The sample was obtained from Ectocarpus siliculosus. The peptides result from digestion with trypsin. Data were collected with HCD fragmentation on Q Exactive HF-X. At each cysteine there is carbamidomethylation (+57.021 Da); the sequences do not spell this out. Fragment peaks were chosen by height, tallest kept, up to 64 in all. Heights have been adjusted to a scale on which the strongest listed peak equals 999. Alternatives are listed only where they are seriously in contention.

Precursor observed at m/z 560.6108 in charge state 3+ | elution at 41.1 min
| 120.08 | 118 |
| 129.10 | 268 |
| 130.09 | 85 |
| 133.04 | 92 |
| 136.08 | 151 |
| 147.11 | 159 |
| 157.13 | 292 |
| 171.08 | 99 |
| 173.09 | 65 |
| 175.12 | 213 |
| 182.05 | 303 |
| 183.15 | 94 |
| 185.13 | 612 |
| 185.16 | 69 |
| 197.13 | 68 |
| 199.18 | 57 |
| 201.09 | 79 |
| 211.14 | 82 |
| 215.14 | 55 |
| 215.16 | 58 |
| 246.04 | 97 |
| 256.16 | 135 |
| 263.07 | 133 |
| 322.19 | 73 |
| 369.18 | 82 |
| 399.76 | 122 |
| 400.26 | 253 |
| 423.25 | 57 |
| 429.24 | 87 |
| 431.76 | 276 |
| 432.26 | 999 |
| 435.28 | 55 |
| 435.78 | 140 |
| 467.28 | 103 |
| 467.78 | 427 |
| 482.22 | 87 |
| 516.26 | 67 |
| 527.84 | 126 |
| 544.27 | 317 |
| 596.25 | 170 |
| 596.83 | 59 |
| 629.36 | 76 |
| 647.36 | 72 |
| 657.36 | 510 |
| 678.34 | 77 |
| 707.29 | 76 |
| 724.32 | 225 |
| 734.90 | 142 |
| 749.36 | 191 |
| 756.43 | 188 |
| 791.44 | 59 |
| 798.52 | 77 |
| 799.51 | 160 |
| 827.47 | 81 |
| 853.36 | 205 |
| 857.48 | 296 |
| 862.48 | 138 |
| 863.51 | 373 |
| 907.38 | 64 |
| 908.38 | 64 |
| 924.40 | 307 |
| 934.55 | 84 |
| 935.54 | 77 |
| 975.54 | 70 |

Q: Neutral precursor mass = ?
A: 1678.811 Da; that is (m/z − 1.00728) times 3.

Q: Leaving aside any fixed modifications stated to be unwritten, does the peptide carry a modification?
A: Nope.

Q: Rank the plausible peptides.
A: KGDTAAIVAEQNCFR (prob. 99%)

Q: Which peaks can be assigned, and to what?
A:
ion	m/z
y1	175.12
y2	322.19
y3	482.22
y5	724.32
y6	853.36
y7	924.40
b6	544.27
b7	657.36
b8	756.43
b9	827.47
y7-NH3	907.38
a7	629.36
internal AAI	256.16
imm(F)	120.08
imm(C(cam))	133.04
y7-NH3 M+1	908.38

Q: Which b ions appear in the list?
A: b6, b7, b8 and b9.

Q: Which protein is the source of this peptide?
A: Imm downregulated 23 (Esi_0085_0010, D7G7Q2), residues 98 to 112.

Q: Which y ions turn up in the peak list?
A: y1, y2, y3, y5, y6 and y7.